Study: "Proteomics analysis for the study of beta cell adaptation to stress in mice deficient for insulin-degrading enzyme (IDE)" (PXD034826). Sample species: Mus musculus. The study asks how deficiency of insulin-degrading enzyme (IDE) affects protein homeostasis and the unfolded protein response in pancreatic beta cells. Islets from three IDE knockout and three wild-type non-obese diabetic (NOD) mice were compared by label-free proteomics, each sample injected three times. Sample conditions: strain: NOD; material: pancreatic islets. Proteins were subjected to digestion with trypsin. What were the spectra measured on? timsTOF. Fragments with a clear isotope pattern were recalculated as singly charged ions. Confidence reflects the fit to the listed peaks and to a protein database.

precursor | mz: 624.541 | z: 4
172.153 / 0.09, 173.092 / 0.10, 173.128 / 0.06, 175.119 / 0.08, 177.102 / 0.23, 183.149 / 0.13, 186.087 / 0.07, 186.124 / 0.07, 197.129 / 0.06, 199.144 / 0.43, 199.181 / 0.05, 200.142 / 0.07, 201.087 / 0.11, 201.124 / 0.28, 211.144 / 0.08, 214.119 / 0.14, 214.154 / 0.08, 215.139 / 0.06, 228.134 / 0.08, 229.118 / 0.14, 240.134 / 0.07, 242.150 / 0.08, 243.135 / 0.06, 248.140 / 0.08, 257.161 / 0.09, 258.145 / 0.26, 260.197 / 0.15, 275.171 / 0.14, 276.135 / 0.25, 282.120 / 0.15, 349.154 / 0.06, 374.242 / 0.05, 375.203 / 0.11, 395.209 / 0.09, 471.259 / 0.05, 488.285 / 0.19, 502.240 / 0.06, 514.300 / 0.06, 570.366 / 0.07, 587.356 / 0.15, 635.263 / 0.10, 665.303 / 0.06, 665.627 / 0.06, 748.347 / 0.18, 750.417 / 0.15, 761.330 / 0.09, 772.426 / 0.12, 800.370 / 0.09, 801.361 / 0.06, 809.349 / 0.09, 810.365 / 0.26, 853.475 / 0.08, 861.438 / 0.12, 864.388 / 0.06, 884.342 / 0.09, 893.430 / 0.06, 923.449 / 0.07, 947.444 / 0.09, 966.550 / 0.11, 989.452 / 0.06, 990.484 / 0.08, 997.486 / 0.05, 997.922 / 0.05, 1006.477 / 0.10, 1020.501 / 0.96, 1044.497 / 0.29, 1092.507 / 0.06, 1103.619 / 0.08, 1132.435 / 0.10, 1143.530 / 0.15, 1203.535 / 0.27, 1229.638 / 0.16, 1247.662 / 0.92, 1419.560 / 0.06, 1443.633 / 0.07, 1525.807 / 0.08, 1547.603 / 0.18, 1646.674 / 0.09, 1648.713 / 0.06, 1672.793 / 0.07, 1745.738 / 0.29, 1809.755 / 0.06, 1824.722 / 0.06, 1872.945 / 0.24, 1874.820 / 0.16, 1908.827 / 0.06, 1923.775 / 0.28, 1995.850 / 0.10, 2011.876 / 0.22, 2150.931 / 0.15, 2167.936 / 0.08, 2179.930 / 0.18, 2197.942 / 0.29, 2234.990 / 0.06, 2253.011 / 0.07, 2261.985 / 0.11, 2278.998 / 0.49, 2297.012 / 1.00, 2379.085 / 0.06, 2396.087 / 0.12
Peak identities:
  275.171 y2 +QK
  374.242 y3 +V
  488.285 y4 +N
  587.356 y5 +V
  750.417 y6 +Y
  1203.535 y10
  1874.820 y16
  2011.876 y17 +H
  2197.942 y19 +GE
  2297.012 y20 +V
  2396.087 y21 +V
  199.144 b2 +VV
  809.349 b15++
  1745.738 b16 +Q
  1908.827 b17 +Y
  257.161 y2-H2O
  258.145 y2-NH3
  471.259 y4-NH3
  861.438 y7-NH3
  997.922 y17-NH3++
  2179.930 y19-H2O
  2278.998 y20-H2O
  2379.085 y21-NH3
Top candidate: VVVGEHNLSQNDGTEQYVNVQK with a calcium ion in place of two protons (+37.947 Da); the site is not settled
Est. probability: 90%
From protein: Chymotrypsin-like elastase family member 1 (Cela1, Q91X79)
Position in protein: 81-102
Observed mass: 2494.135 Da